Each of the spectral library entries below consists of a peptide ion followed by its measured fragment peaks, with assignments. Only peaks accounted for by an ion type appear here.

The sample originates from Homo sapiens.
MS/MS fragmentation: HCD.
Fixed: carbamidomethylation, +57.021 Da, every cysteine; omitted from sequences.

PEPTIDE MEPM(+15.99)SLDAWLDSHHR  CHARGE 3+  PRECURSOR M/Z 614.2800
> 536.273: 1000 <y4>
> 651.301: 939 <y5>
> 764.385: 690 <y6>
> 233.097: 606 <a2>
> 159.093: 542 <imm. W>
> 175.120: 466 <y1>
> 245.098: 379 <int. PM(+15.99)>
> 312.180: 361 <y2>
> 950.468: 311 <y7>
> 1021.505: 275 <y8>
> 261.093: 240 <b2>
> 527.920: 224 <y13+++ 13C>
> 668.829: 223 <y11++>
> 560.243: 204 <int. PM(+15.99)SLD>
> 268.640: 201 <y4++>
> 527.585: 191 <y13+++>
> 449.241: 183 <y3>
> 1136.530: 169 <y9>
> 110.073: 151 <imm. H>
> 332.130: 124 <int. PM(+15.99)S>
> 1336.651: 122 <y11>
> 631.281: 120 <int. PM(+15.99)SLDA>
> 382.698: 119 <y6++>
> 511.257: 115 <y8++>
> 634.275: 96 <y5-NH3>
Confidence: 95%